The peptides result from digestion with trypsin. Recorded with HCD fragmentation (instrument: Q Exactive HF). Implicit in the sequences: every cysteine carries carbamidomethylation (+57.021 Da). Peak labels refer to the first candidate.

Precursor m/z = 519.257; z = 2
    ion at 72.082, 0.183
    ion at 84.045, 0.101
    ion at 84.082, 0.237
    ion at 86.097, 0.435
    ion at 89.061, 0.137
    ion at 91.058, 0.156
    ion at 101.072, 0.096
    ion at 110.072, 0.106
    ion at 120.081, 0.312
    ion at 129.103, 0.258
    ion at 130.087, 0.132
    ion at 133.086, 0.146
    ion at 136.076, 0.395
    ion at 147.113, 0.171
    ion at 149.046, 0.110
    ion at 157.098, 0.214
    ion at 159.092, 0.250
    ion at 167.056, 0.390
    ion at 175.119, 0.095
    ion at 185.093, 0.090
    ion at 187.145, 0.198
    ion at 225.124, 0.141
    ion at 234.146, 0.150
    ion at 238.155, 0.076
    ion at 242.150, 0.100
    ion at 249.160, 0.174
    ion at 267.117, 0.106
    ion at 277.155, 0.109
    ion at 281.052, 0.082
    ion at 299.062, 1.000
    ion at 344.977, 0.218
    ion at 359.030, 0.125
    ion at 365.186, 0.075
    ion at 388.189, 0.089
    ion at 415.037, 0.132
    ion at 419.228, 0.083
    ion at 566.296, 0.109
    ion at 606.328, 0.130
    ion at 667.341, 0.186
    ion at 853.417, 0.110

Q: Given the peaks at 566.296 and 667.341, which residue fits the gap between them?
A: The gap equals 101.045 and corresponds to threonine (T), which has a residue mass of 101.048.

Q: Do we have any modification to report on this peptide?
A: No modifications to list.

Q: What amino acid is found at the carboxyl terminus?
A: Lysine, i.e. K.

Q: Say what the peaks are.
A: 84.08 = imm(K-NH3), 120.08 = imm(F), 129.10 = y1-H2O, 130.09 = y1-NH3, 147.11 = y1, 157.10 = a2, 159.09 = imm(W), 185.09 = b2, 419.23 = y5, 566.30 = y6, 667.34 = y7, 853.42 = y8

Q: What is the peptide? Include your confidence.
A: {"SPWTFGGGTK": "confident, 99%"}

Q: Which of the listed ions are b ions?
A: b2.